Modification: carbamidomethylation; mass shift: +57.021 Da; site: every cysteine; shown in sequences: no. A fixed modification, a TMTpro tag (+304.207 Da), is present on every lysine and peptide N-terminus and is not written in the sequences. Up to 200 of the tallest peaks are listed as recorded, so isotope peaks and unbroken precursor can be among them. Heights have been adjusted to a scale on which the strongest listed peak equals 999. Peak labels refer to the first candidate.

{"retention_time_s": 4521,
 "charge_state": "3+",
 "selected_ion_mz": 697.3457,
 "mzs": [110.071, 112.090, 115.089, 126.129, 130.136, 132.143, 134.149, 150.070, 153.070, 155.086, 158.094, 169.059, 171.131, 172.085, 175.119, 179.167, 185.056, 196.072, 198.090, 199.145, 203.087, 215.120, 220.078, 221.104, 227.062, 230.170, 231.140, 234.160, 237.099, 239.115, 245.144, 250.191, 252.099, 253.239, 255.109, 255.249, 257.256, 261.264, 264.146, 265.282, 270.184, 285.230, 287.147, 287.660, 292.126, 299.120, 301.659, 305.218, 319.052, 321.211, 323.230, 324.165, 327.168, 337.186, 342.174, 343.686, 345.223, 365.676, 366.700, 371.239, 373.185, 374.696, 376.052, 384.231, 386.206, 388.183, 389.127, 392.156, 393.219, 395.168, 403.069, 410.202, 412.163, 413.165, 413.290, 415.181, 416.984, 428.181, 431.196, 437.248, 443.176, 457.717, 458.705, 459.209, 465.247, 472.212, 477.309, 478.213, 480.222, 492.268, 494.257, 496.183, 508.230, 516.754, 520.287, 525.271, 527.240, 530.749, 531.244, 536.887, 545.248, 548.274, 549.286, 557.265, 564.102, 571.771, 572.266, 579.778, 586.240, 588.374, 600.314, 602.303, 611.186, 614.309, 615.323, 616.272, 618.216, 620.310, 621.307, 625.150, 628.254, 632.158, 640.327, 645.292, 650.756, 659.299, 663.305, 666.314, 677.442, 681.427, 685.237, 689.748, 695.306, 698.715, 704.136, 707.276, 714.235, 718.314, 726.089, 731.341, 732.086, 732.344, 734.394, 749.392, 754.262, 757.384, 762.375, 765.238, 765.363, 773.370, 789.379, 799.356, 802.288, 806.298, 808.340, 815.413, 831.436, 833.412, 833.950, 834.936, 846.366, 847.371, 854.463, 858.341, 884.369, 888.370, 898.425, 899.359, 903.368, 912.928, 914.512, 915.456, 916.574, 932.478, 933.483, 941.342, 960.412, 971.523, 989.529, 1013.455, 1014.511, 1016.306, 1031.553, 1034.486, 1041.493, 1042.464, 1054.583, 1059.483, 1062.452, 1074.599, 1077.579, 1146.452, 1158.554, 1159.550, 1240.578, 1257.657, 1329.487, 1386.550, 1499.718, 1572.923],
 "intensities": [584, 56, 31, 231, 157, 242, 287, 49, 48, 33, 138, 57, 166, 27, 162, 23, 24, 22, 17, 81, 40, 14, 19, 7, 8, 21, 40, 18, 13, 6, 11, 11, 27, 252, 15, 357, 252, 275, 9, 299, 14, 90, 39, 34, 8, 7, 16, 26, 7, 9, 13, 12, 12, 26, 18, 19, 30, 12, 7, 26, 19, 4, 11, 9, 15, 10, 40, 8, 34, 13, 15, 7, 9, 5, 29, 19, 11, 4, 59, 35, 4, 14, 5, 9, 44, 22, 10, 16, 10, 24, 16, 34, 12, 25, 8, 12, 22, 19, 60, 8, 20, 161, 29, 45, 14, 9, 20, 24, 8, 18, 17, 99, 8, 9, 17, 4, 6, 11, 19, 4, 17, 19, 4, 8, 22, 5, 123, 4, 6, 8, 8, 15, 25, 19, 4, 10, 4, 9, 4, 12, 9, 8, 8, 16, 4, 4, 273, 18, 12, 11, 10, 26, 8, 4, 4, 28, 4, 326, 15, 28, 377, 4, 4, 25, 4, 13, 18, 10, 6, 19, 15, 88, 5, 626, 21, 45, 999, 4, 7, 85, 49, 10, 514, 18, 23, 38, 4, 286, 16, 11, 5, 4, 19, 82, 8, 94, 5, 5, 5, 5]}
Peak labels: 175.12 [y1+], 548.27 [y5+], 663.31 [y6+], 762.38 [y7+], 833.41 [y8+], 932.48 [y9+], 1031.55 [y10+], 465.25 [b1+], 602.30 [b2+], 301.66 [b2++], 731.34 [b3+], 846.37 [b4+], 960.41 [b5+], 1059.48 [b6+], 1158.55 [b7+], 579.78 [b7++], 158.09 [y1-NH3+], 373.19 [y3-NH3+], 531.24 [y5-NH3+], 645.29 [y6-H2O+], 815.41 [y8-H2O+], 915.46 [y9-NH3+], 1014.51 [y10-NH3+], 614.31 [y12-NH3++], 1042.46 [b6-NH3+], 1240.58 [b8-NH3+], 620.31 [b8-H2O++], 437.25 [a1+], 199.15 [internal-VV], 110.07 [imm(H)], 126.13 [reporter], 130.14 [reporter], 132.14 [reporter], 134.15 [reporter], 732.34 [b3+ 13C], 847.37 [b4+ 13C], 933.48 [y9+ 13C]
Hits:
1. CHEDNVVVAVDSATNR (high)
Modifications: only the fixed ones
Elemental formula: C79[13C]7H141N25[15N]2O31S
Theoretical neutral mass: 2089.0183 Da
Explained intensity: 59%
Bonds covered: 12 of 15
Residues the ladder does not order: S12-N15

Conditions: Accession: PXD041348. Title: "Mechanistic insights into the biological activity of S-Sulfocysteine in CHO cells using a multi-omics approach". Species: Cricetulus griseus. Proteolytic enzyme: trypsin. The spectra were recorded on timsTOF Pro.